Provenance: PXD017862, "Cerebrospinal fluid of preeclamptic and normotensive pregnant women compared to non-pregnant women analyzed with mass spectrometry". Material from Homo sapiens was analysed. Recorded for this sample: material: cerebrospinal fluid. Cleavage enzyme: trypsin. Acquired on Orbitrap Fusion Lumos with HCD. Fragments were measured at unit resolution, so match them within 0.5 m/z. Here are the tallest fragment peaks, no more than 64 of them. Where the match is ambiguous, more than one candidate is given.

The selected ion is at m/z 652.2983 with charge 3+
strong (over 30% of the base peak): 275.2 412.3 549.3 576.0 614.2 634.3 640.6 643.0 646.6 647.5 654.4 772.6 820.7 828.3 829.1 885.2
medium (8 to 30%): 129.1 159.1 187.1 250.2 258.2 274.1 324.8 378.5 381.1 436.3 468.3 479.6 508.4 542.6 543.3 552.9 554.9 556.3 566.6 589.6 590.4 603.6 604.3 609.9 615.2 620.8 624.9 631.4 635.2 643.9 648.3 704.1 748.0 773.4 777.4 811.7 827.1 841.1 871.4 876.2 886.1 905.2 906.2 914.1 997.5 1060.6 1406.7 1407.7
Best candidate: DAEFRHDSGYEVHHQK
Probability: 0.99
Chemical formula: C84H119N27O28; Calculated monoisotopic mass: 1953.8718 Da; Bonds covered: 12 of 15; Taxon: Homo sapiens; Residues whose order the peaks leave open: F4-D7
Interpreted peaks:
646.6 prec-H2O+++
654.4 b11++
614.2 y15+++
820.7 y13++
885.2 y14++
549.3 y4
772.6 b13++
275.2 y2
412.3 y3
508.4 b9++
905.2 b15++
159.1 a2
841.1 b14++
129.1 y1-H2O
436.3 b7++
589.6 b10++
777.4 y6
479.6 b8++
871.4 b7
704.1 b12++
187.1 b2
542.6 y9++
258.2 y2-NH3
324.8 y5++
631.4 y5-NH3
997.5 y8
1406.7 b12